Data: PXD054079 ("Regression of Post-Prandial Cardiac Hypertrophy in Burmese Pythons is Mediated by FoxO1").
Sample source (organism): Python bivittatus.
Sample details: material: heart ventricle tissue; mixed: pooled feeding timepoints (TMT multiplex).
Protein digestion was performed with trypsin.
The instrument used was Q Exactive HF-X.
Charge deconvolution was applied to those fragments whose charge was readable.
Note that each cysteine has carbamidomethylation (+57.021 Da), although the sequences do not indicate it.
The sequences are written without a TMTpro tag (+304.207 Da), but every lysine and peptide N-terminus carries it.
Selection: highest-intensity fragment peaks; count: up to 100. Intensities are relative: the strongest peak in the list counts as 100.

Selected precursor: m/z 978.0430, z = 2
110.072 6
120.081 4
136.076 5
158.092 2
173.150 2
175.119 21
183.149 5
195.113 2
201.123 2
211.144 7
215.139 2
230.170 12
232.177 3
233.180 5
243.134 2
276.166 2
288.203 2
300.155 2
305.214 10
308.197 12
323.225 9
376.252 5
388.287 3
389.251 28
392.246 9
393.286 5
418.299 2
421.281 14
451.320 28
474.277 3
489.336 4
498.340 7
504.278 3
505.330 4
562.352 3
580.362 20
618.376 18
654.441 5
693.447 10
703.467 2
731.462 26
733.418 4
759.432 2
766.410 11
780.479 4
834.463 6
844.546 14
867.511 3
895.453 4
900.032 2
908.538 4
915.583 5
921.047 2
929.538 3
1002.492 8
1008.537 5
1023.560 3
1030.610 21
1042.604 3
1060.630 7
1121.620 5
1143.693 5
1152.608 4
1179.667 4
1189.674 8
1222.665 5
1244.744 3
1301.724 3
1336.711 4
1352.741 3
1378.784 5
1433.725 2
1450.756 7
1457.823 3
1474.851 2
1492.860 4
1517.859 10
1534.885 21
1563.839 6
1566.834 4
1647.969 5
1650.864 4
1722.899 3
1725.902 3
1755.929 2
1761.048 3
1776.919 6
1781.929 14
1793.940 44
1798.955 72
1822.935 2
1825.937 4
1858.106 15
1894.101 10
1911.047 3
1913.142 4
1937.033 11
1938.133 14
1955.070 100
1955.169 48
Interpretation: SLNNTLLEYVDLTR - 0.99
Modifications: only the fixed ones
Chemical formula: C80[13C]7H144N20[15N]2O28
Monoisotopic mass: 1954.0696 Da
Bonds covered: 13 of 13
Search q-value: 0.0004
Source protein: Protein furry homolog-like isoform X2 (FRYL, A0A9F5MW85)
Position in protein: 661-674
Organism: Python bivittatus
Order taken from the database: none
Explained peaks: 136.08 = immonium Y, 158.09 = y1-NH3, 175.12 = y1, 276.17 = y2, 305.21 = cleaved tag, 389.25 = y3, 392.25 = b1, 504.28 = y4, 505.33 = b2, 733.42 = b4, 766.41 = y6, 834.46 = b5, 895.45 = y7, 929.54 = b6-H2O, 1008.54 = y8, 1060.63 = b7, 1121.62 = y9, 1189.67 = b8, 1222.67 = y10, 1336.71 = y11, 1352.74 = b9, 1433.73 = y12-NH3, 1450.76 = y12, 1563.84 = y13, 1566.83 = b11, 1955.07 = prec